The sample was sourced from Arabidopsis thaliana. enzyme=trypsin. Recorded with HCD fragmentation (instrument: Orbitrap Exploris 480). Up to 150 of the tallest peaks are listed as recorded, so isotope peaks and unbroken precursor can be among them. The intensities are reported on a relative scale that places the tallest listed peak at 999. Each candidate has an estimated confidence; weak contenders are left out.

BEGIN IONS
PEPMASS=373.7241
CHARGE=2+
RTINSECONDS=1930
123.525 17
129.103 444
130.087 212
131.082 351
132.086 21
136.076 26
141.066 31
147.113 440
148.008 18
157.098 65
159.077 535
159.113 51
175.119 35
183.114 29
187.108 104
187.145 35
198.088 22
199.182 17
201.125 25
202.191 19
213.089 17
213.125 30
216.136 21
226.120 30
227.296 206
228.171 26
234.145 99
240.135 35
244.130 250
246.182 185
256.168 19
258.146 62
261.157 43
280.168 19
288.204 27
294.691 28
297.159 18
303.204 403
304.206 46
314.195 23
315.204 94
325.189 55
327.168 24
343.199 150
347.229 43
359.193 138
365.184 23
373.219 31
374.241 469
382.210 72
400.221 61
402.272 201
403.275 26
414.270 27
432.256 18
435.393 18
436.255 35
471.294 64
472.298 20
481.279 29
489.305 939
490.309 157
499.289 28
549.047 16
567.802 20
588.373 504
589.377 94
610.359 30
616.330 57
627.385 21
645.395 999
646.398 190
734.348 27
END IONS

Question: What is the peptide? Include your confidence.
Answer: TGVSVGVK
How sure: secure

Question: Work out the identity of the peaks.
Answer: 129.103 -> y1-H2O | 130.087 -> y1-NH3 | 131.082 -> a2 | 132.086 -> a2 M+1 | 141.066 -> b2-H2O | 147.113 -> y1 | 157.098 -> GV internal | 159.077 -> b2 | 159.113 -> VS-CO internal | 187.108 -> VS internal | 226.120 -> GVS-H2O internal | 228.171 -> y2-H2O | 240.135 -> b3-H2O | 244.130 -> GVS internal | 246.182 -> y2 | 256.168 -> VGV internal | 258.146 -> b3 | 294.691 -> y6²⁺ | 303.204 -> y3 | 304.206 -> y3 M+1 | 314.195 -> y7-H2O²⁺ | 327.168 -> b4-H2O | 343.199 -> GVSV internal | 402.272 -> y4 | 403.275 -> y4 M+1 | 471.294 -> y5-H2O | 472.298 -> y5-H2O M+1 | 489.305 -> y5 | 490.309 -> y5 M+1 | 588.373 -> y6 | 589.377 -> y6 M+1 | 627.385 -> y7-H2O | 645.395 -> y7 | 646.398 -> y7 M+1

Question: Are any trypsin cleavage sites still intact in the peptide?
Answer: No missed sites.

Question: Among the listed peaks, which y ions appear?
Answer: y1, y2, y3, y4, y5, y6 and y7.